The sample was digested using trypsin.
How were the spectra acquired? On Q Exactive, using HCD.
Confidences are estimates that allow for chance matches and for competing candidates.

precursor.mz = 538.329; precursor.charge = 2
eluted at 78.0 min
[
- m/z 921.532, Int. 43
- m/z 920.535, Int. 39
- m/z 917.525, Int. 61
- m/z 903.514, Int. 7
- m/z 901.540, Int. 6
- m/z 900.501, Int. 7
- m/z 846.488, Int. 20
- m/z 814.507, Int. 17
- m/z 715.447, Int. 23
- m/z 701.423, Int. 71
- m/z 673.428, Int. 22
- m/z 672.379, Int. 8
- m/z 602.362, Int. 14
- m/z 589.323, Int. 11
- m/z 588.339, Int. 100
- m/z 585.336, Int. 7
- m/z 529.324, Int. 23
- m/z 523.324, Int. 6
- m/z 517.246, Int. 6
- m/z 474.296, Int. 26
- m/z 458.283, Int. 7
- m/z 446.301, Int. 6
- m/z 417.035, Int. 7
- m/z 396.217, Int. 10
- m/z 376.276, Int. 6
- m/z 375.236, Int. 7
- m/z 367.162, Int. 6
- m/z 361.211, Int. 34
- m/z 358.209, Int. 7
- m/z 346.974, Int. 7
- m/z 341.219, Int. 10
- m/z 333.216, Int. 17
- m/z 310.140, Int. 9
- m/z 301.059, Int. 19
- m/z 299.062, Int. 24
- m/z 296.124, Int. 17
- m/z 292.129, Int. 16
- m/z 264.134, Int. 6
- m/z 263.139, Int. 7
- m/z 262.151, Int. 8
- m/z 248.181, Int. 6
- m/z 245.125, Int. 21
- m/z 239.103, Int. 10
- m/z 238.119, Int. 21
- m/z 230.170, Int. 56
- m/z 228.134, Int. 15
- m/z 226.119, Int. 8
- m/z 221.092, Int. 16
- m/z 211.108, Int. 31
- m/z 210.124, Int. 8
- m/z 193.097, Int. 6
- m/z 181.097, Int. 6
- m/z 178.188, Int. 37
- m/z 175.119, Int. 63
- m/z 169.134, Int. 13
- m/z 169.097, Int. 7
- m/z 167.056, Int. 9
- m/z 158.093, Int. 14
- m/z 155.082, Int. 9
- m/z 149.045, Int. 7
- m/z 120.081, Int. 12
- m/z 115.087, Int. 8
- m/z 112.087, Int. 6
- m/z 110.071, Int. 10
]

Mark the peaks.
| m/z | ion |
|---|---|
| 175.119 | y_1 |
| 262.151 | y_2 |
| 375.236 | y_3 |
| 602.362 | y_5 |
| 715.447 | y_6 |
| 361.211 | b_1 |
| 474.296 | b_2 |
| 588.339 | b_3 |
| 701.423 | b_4 |
| 814.507 | b_5 |
| 901.540 | b_6 |
| 158.093 | y_1-NH3 |
| 245.125 | y_2-NH3 |
| 358.209 | y_3-NH3 |
| 585.336 | y_5-NH3 |
| 333.216 | a_1 |
| 446.301 | a_2 |
| 673.428 | a_4 |
| 529.324 | precursor-H2O^2+ |
| 228.134 | int(IN) |
| 341.219 | int(INI) |
| 112.087 | immonium R-NH3 |
| 230.170 | intact tag |

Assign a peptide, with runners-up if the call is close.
{"[TMT6plex]-MINIISR": 0.99}

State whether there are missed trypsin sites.
Zero.

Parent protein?
Arginine--tRNA ligase, cytoplasmic (RARS1, P54136), residues 73 to 79.

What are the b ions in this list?
b1, b2, b3, b4, b5 and b6.

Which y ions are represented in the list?
y1, y2, y3, y5 and y6.